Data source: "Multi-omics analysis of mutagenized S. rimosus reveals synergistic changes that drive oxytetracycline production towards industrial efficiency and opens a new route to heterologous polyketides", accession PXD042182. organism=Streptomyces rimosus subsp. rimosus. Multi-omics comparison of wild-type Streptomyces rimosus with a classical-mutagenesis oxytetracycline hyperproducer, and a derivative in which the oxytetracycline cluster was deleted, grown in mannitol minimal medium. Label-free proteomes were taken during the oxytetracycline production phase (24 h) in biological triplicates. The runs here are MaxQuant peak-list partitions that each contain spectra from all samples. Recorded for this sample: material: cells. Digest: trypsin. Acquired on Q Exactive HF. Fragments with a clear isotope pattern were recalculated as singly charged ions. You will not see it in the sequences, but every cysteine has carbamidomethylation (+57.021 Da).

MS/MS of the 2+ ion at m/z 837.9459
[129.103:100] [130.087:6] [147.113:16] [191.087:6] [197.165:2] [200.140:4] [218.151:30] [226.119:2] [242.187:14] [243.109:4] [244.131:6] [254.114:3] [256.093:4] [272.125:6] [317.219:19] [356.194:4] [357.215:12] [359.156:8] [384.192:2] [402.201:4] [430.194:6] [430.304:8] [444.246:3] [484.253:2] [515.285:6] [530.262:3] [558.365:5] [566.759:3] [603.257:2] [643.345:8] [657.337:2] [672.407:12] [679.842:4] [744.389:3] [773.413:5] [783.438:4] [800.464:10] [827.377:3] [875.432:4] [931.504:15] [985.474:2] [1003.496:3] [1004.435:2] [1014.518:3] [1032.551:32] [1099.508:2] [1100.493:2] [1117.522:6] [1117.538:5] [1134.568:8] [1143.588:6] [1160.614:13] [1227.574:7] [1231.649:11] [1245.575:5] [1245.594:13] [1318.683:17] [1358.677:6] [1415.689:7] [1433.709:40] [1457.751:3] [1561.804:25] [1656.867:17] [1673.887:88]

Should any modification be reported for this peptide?
No modification to report.

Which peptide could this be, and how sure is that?
* IKDSAQTMQNQLVAK (almost certain, 99%)

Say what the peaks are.
- y1, 147.113
- y2, 218.151
- y3, 317.219
- y4, 430.304
- y5, 558.365
- y6, 672.407
- y7, 800.464
- y8, 931.504
- y9, 1032.551
- y10, 1160.614
- y11, 1231.649
- y12, 1318.683
- y13, 1433.709
- y14, 1561.804
- b2, 242.187
- b3, 357.215
- b4, 444.246
- b5, 515.285
- b6, 643.345
- b7, 744.389
- b8, 875.432
- b9, 1003.496
- b10, 1117.538
- b11, 1245.594
- b12, 1358.677
- b12(2+), 679.842
- b13, 1457.751
- y1-18, 129.103
- y1-17, 130.087
- y2-18, 200.140
- y7-17, 783.438
- y10-17, 1143.588
- y13-18, 1415.689
- b9-18, 985.474
- b11-18, 1227.574
- int QN, 243.109
- int KD, 244.131
- int NQL, 356.194
- int KDSA, 402.201
- int QNQL, 484.253

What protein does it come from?
Tellurite resistance protein TerB (SRIMR7_20440, A0ABY3Z327), residues 7 to 21.

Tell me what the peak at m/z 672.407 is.
m/z 672.407 corresponds to y6, i.e. the last 6 residues (NQLVAK), charge 1+.

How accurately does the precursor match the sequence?
m/z (calc) = 837.9458; error = +0.1 ppm.

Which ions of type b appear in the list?
b2, b3, b4, b5, b6, b7, b8, b9, b10, b11, b12 and b13.